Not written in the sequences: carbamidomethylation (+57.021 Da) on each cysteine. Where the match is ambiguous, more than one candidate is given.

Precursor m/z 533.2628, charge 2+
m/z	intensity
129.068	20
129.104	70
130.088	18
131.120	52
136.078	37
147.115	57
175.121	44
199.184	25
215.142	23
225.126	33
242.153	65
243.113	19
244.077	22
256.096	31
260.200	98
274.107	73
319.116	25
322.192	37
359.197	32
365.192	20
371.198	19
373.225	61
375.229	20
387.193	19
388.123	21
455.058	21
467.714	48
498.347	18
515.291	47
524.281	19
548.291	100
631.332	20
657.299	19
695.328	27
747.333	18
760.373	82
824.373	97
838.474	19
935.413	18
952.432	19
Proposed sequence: IQEM[Oxidation]PEFR
How sure: 0.99
Molecular formula: C46H72N12O15S
Calculated monoisotopic mass: 1064.4961 Da
Precursor error: +14.0 ppm
Bonds covered: 6 of 7
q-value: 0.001
Protein: Histidine phosphatase family protein (RAK27_00685, A0AAW9JUK8)
Protein positions: 81-88
Observed mass: 1064.511 Da
Peak identities: 175.121: y1; 225.126: b2-NH3; 242.153: b2; 322.192: y2; 371.198: b3; 467.714: y7-H2O^2; 548.291: y4; 631.332: y5-CH4SO; 695.328: y5; 760.373: y6-CH4SO; 824.373: y6; 935.413: y7-NH3; 952.432: y7

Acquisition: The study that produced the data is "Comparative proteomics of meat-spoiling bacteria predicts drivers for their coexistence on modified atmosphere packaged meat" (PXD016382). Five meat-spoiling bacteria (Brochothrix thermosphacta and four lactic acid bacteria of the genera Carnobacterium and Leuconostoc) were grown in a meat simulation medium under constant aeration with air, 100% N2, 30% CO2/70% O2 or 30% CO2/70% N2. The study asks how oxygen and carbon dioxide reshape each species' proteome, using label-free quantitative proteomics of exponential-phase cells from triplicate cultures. Sample conditions: material: bacterial cells; medium: meat simulation medium; time: exponential growth phase. Protease: trypsin. MS instrument: Q Exactive HF-X | fragmentation: HCD.